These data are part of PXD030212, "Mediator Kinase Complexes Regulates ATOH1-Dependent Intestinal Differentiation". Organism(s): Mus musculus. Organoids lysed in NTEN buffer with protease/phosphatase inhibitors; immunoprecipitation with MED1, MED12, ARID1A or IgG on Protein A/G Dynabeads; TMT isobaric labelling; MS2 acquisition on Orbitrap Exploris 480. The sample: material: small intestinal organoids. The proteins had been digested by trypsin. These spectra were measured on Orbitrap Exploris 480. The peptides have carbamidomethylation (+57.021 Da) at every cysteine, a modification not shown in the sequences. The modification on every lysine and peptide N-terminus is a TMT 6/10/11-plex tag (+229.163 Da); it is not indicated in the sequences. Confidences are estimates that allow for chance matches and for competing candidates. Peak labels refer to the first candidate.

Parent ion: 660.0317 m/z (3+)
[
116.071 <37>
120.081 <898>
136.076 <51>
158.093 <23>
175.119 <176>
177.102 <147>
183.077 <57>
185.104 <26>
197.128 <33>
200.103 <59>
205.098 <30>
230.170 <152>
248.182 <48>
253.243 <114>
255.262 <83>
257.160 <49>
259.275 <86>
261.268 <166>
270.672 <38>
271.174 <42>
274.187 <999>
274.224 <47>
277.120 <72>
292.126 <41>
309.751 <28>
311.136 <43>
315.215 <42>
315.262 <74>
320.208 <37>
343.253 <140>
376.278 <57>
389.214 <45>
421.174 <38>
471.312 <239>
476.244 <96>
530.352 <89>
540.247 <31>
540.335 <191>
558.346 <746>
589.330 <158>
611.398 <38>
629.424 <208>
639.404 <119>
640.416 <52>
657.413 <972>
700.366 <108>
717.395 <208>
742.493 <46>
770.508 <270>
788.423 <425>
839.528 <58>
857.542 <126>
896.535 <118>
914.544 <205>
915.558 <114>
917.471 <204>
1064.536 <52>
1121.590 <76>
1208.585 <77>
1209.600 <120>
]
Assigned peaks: 175.12 is y1, 274.19 is y2, 389.21 is y3, 476.24 is y4, 589.33 is y5, 717.40 is y6, 788.42 is y7, 917.47 is y8, 1064.54 is y9, 1208.59 is y11, 343.25 is b1, 471.31 is b2, 558.35 is b3, 657.41 is b4, 770.51 is b5, 857.54 is b6, 914.54 is b7, 158.09 is y1-NH3, 257.16 is y2-NH3, 700.37 is y6-NH3, 540.34 is b3-H2O, 639.40 is b4-H2O, 839.53 is b6-H2O, 896.54 is b7-H2O, 315.26 is a1, 530.35 is a3, 177.10 is int. GF-CO, 200.10 is int. AQ, 205.10 is int. GF, 277.12 is int. FE, 292.13 is int. SGF, 421.17 is int. SGFE, 120.08 is imm(F), 230.17 is tag ion
Potential peptides: {"IQSVISGFEAQLSDVR": "high"}
Modified residues: only the fixed ones
Formula: C84[13C]4H145N22[15N]O28
Bonds covered: 15 of 15
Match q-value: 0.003
Taxon: Mus musculus
Neutral mass: 1977.073 Da
Peptide ends: one end was not made by the enzyme
Order not shown by the fragments: none